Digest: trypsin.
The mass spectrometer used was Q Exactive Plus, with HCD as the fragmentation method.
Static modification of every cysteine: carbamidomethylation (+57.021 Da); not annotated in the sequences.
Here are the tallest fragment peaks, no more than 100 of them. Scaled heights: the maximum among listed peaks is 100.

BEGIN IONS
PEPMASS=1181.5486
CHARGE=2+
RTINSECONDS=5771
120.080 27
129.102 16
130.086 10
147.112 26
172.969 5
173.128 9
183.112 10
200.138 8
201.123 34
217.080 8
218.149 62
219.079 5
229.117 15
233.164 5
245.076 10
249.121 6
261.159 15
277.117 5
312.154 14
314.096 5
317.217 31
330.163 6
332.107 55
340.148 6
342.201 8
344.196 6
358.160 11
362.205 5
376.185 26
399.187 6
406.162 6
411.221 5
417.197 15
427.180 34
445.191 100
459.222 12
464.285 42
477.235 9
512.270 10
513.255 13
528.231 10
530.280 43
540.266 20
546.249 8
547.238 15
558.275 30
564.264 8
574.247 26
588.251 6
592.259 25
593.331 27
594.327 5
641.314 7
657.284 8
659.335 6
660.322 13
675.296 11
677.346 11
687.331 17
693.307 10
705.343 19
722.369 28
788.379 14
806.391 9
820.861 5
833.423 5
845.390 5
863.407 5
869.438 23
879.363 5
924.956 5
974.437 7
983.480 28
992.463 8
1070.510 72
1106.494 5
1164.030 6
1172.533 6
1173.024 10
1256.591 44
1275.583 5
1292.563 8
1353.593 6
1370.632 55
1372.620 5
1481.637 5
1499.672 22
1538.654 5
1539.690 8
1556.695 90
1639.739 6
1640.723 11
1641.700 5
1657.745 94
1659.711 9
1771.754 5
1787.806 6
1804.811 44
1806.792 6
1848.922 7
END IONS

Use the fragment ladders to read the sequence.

The precursor appears at m/z 1181.5486 with charge 2+; its neutral mass is 2361.083 Da.

The y series is read from the C-terminus and starts from water plus a proton (19.018):
y1 147.112: +128.094 = K
y2 218.149: +71.037 = A
y3 317.217: +99.068 = V
y4 464.285: +147.068 = F
y5 593.331: +129.046 = E
y6 722.369: +129.038 = E
y7 869.438: +147.069 = F
y8 983.480: +114.042 = N
y9 1070.510: +87.030 = S
y10 1256.591: +186.081 = W
y11 1370.632: +114.041 = N
y12 1499.672: +129.040 = E
y13 1556.695: +57.023 = G
y14 1657.745: +101.050 = T
y15 1804.811: +147.066 = F
The last y ion falls 557.28 short of MH+, which corresponds to a stretch of undetermined residues

Reading the b ions from the N-terminus, with a proton (1.007) as the start:
b2 201.123: +200.116 = a gap that could be L/I + S, or T + V
b3 330.163: +129.040 = E
b4 445.191: +115.028 = D
b5 558.275: +113.084 = L/I
b6 705.343: +147.068 = F
b7 806.391: +101.048 = T
b8 863.407: +57.016 = G
b10 1106.494: +243.087 = a gap that could be D + Q, or E + N, or G + W
b11 1292.563: +186.069 = W
b? 1640.723: +348.160 = a stretch of undetermined residues

Partial sequence: [200.116]EDLFTGENWSNFEEFVAK. Mass does not tell L from I, so L stands for either.

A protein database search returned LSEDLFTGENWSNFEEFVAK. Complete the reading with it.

200.116 Da is LS, whose residues add up to 200.116.
The whole peptide comes to 2361.080 Da, against 2361.083 measured.

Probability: 99%
Annotation: 445.191 is b4, 1657.745 is y14, 1556.695 is y13, 1070.510 is y9, 218.149 is y2, 332.107 is int(SED), 1370.632 is y11, 1256.591 is y10, 1804.811 is y15, 530.280 is a5, 464.285 is y4, 201.123 is b2, 427.180 is b4-H2O, 317.217 is y3, 558.275 is b5, 983.480 is y8, 722.369 is y6, 593.331 is y5, 120.080 is imm. F, 147.112 is y1, 376.185 is int(DLF), 869.438 is y7, 1499.672 is y12, 540.266 is b5-H2O, 705.343 is b6, 687.331 is b6-H2O, 129.102 is y1-H2O, 229.117 is int(DL), 417.197 is a4, 261.159 is int(LF), 312.154 is b3-H2O, 788.379 is b7-H2O, 677.346 is a6, 358.160 is int(EDL), 1640.723 is b14, 183.112 is b2-H2O, 245.076 is int(ED), 1173.024 is precursor-NH3^2, 130.086 is y1-NH3, 477.235 is int(DLFT), 173.128 is a2, 806.391 is b7, 217.080 is int(SE), 200.138 is y2-H2O, 1292.563 is b11, 974.437 is b9-H2O, 330.163 is b3, 249.121 is int(FT), 344.196 is int(LFT-H2O), 406.162 is int(FEE), 1172.533 is precursor-H2O^2, 1639.739 is y14-H2O, 340.148 is int(EDL-H2O), 1106.494 is b10, 233.164 is int(LF-CO), 314.096 is int(SED-H2O), 362.205 is int(LFT), 863.407 is b8, 820.861 is y14-NH3^2, 277.117 is int(FE)